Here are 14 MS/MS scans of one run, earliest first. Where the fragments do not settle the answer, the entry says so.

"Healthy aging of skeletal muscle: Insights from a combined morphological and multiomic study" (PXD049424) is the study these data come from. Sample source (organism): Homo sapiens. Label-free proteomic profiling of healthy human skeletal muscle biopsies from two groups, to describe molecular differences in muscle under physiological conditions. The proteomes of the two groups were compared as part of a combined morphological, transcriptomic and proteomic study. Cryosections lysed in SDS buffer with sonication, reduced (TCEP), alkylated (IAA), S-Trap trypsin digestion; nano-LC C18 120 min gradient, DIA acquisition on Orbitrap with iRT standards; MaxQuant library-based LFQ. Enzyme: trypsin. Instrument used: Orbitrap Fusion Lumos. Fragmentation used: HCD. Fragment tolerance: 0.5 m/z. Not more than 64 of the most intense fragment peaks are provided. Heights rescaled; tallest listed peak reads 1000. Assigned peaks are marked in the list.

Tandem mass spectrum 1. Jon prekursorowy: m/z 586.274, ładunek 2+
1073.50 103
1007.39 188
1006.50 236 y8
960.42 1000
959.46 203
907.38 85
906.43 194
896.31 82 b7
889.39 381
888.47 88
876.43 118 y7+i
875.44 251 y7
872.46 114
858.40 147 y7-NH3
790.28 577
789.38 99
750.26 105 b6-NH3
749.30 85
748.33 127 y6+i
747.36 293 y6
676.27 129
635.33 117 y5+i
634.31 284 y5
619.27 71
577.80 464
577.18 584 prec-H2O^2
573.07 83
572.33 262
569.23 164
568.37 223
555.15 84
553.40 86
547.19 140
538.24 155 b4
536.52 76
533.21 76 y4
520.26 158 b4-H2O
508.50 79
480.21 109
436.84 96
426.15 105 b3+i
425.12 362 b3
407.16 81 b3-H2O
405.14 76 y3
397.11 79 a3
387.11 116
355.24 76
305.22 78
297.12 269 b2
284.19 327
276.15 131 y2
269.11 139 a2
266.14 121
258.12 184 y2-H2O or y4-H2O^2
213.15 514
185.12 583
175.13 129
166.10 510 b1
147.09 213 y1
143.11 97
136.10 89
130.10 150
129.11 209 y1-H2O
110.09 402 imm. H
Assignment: (+27.99)-HMQITQEEK, probability 85%; alternatively other, probability 15%
Elemental formula: C48H78N14O18S | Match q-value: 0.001 | Taxon: Homo sapiens

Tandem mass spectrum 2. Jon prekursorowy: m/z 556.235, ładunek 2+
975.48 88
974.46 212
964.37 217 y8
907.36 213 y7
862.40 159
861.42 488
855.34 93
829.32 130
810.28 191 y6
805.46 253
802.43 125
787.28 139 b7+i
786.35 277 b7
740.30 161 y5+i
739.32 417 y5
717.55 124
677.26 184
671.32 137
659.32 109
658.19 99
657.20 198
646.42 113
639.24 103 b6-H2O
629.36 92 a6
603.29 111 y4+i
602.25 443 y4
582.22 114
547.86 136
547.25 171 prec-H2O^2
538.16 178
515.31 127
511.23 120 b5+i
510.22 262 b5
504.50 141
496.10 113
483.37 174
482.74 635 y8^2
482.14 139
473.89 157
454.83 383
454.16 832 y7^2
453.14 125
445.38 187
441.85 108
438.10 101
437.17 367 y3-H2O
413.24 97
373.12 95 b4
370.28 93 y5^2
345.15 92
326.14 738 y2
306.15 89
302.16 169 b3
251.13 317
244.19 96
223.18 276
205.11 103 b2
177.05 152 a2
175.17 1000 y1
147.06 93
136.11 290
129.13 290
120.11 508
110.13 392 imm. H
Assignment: FGPAHFEC(+47.98)R, probability 90%
Elemental formula: C48H66N14O15S | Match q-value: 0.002 | Taxon: Homo sapiens

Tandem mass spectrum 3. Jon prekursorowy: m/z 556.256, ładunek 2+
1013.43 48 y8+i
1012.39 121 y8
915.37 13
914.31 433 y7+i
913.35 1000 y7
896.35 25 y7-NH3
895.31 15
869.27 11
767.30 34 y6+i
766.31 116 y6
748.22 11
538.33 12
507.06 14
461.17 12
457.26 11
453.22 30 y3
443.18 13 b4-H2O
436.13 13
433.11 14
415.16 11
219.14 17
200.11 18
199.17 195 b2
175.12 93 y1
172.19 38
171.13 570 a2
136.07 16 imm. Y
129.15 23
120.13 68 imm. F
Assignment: VVFDD(-18.01)TYDR, probability 45%; alternatively VVFDDT(-18.01)YDR, probability 20%; alternatively VVFD(-18.01)DTYDR, probability 20%
The fragments leave the site open.
Taxon: Homo sapiens

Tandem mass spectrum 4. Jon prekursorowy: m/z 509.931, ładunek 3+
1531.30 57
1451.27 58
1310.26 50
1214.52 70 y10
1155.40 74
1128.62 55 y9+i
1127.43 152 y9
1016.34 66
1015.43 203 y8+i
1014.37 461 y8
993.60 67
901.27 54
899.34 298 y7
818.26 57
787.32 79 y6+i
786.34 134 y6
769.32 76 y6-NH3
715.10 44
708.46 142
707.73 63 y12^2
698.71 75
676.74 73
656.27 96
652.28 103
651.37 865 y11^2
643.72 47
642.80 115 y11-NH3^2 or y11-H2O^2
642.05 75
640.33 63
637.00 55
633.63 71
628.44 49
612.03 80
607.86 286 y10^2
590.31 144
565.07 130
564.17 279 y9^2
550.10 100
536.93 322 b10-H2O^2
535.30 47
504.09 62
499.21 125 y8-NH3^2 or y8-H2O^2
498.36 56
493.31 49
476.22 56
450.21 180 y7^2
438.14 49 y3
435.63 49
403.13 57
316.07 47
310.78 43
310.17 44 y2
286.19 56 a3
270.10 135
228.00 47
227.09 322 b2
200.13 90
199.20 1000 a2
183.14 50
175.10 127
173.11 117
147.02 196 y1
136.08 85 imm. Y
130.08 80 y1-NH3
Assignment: LLSSLDID(-18.01)HNQYK, probability 85%; alternatively other, probability 15%
Elemental formula: C68H106N18O22 | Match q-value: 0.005

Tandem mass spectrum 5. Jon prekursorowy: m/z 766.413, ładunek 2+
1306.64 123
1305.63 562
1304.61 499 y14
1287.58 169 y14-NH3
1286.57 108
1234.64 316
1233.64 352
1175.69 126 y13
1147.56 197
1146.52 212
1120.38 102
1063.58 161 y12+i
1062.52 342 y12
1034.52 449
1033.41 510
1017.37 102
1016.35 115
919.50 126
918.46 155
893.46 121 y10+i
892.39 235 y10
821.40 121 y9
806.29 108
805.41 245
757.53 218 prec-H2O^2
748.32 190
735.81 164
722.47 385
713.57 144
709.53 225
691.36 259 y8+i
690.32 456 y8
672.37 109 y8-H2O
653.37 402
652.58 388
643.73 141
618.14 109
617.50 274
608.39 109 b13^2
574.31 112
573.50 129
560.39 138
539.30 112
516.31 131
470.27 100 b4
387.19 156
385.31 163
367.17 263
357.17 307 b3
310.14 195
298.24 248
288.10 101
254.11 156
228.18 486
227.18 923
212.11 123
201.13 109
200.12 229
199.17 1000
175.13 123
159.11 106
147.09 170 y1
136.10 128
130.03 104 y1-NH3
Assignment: K(+27.99)AEIGIAMGSGTAVAK, probability 90%
Elemental formula: C65H114N18O22S

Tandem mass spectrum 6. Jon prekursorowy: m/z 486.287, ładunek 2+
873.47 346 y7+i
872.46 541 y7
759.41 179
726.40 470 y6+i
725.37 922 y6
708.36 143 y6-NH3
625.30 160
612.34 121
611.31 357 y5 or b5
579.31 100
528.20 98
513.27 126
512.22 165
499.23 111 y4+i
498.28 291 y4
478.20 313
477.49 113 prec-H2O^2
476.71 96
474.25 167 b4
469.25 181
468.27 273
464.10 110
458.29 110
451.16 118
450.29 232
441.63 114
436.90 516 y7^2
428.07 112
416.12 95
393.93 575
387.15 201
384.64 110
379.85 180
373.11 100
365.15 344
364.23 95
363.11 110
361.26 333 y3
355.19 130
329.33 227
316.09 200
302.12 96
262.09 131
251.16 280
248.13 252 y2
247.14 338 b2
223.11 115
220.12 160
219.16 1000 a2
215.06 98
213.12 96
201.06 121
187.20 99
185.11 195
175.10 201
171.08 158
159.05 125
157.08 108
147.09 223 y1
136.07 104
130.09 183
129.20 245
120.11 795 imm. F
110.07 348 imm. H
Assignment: VFNLHITK, probability 99%
Elemental formula: C46H74N12O11 | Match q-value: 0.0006 | Taxon: Homo sapiens

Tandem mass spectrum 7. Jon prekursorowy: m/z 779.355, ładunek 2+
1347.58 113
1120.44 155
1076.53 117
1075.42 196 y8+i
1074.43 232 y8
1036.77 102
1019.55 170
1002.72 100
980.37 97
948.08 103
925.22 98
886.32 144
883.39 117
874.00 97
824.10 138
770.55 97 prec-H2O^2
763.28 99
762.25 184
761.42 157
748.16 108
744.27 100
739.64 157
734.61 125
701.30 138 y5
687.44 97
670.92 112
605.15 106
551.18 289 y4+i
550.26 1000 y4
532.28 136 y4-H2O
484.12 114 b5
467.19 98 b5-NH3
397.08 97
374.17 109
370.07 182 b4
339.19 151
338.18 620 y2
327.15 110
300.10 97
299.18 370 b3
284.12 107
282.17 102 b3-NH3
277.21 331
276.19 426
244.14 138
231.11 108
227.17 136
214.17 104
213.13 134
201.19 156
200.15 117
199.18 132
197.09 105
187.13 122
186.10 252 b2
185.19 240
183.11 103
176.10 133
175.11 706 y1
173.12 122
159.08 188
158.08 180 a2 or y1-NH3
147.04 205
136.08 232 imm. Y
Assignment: NALANPLYC(+47.98)PDYR, probability 90%
Elemental formula: C67H100N18O23S | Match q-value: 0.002 | Taxon: Homo sapiens

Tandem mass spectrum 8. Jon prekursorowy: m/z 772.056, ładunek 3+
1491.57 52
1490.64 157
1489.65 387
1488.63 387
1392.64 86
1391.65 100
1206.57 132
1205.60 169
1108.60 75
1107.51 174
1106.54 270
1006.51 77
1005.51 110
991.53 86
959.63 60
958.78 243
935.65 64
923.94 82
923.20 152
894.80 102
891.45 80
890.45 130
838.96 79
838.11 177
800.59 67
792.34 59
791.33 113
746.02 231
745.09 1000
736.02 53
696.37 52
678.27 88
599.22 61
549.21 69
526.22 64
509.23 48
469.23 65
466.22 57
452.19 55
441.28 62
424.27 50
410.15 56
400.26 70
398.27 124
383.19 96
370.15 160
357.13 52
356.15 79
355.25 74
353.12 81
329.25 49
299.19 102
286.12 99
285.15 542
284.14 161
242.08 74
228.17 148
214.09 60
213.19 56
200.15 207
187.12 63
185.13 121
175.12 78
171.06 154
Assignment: unassigned

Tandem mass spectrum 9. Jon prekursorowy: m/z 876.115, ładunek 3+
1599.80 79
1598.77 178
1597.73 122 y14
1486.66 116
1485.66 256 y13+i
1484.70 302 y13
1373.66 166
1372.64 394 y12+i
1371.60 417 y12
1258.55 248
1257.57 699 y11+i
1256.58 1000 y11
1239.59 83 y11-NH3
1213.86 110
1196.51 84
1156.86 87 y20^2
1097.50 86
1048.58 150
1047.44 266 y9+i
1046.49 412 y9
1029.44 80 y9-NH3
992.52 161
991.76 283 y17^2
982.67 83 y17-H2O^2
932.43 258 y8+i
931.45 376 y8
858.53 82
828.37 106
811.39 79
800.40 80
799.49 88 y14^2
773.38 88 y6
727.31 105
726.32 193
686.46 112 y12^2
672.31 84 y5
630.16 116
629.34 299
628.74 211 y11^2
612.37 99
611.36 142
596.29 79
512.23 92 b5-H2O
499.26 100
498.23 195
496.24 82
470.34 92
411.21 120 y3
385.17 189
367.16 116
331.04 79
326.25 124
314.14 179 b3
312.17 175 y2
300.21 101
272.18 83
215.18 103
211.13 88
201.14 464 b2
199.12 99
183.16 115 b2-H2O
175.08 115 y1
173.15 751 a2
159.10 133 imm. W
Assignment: SILTDNPTWIIDPIDGTTNFVHR selected as M+1, probability 85%; alternatively other, probability 15%
Elemental formula: C118H181N31O37 | Taxon: Homo sapiens

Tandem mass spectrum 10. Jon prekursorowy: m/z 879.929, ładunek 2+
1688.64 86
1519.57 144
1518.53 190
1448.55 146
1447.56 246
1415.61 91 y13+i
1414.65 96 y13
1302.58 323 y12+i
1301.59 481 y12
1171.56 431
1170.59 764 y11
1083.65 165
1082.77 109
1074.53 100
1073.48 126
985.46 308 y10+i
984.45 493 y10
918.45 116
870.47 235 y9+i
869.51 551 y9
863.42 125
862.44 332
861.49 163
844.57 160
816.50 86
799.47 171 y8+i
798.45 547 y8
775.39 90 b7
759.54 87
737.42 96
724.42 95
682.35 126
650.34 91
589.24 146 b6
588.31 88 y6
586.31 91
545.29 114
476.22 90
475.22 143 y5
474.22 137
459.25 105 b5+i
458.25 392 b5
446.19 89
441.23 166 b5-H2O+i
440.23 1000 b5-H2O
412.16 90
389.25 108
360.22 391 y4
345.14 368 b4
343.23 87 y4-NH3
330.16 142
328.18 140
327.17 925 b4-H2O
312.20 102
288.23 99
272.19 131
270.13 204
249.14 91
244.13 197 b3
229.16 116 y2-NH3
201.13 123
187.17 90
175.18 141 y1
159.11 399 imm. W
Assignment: (+27.99)-GSATLMWDAPLLDGGAR, probability 85%; alternatively other, probability 15%
Elemental formula: C76H119N21O25S | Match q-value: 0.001 | Taxon: Homo sapiens

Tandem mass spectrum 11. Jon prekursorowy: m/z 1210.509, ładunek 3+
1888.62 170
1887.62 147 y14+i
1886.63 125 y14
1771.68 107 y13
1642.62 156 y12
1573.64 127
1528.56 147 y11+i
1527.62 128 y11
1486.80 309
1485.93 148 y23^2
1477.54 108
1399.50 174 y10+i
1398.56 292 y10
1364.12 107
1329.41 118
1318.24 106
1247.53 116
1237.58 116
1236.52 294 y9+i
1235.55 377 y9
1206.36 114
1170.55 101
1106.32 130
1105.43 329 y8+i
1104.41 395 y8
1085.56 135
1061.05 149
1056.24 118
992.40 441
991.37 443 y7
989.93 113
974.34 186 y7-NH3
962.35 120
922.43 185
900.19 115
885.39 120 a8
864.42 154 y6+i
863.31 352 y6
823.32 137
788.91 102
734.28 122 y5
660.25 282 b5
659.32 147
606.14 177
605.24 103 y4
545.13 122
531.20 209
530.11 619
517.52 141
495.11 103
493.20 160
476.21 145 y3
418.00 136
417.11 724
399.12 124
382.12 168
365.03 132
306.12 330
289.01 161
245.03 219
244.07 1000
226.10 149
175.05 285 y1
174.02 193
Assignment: (+27.99)-M(+15.99)NQIEPGVQYNYVYDEDEYMIQEEEWDR, probability 45%; alternatively other, probability 55%

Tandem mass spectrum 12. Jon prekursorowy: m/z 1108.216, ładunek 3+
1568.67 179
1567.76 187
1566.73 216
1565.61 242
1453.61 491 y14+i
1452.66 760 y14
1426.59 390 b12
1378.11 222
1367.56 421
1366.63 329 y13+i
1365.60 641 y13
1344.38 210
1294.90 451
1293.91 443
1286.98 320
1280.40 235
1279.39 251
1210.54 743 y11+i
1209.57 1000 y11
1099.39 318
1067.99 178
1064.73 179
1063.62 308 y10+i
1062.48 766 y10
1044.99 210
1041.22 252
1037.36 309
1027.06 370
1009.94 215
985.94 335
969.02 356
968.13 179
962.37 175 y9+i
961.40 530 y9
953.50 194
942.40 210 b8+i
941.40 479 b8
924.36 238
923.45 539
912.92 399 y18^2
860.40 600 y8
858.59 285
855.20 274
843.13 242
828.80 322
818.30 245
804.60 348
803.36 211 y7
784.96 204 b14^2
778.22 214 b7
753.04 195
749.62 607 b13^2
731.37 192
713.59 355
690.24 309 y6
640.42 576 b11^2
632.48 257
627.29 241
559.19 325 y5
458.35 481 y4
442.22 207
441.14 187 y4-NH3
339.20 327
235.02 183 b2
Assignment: HPEDVLSYPQLFAAGMLSGVFTTGIMTPGER selected as M+1, probability 90%
Elemental formula: C149H229N37O45S2 | Taxon: Homo sapiens

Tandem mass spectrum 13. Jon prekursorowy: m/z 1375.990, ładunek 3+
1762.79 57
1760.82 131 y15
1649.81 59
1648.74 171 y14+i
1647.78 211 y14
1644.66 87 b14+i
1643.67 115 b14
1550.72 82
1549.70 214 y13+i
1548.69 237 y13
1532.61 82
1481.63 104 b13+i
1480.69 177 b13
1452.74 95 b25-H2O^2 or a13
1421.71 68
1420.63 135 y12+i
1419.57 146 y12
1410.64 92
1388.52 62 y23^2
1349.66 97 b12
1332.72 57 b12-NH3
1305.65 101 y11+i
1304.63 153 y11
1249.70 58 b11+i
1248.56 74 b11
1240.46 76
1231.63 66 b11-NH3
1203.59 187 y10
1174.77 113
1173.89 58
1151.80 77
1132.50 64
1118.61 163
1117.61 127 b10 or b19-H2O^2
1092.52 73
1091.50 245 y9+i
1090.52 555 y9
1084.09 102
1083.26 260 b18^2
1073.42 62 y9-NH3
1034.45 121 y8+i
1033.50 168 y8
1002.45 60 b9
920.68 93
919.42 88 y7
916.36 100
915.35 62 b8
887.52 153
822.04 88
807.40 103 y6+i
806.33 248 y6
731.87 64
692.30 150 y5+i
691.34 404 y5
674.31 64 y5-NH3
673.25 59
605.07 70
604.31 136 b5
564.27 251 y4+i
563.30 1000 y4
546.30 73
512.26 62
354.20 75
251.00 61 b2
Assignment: HLPQQPTLSDMTMYEMNFSLLVEDTLGNIDQPQYR selected as M+1, probability 98%
Elemental formula: C180H278N46O59S3 | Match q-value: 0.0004 | Taxon: Homo sapiens

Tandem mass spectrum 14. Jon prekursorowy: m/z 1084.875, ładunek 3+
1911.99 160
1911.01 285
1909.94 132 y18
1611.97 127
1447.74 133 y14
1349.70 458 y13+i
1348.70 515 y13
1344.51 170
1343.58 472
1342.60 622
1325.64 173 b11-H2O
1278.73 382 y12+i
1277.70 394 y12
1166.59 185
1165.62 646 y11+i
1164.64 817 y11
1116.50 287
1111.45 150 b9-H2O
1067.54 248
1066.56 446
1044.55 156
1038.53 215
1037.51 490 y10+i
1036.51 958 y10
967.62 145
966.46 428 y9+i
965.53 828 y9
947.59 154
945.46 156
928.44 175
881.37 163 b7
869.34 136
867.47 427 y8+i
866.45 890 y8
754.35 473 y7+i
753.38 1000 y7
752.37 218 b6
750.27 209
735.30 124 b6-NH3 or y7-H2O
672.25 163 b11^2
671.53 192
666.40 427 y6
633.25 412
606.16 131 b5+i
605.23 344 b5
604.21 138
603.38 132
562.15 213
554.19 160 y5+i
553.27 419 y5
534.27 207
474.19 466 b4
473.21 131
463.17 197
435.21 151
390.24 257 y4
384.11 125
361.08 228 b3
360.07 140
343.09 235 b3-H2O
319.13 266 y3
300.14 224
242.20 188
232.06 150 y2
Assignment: MTQIMFETFN(+0.98)VPAMYVAIQAVLSLYASGR, probability 45%; alternatively MTQIMFETFNVPAMYVAIQ(+0.98)AVLSLYASGR, probability 30%; alternatively MTQIMFETFNVPAMYVAIQAVLSLYASGR selected as M+1, probability 10%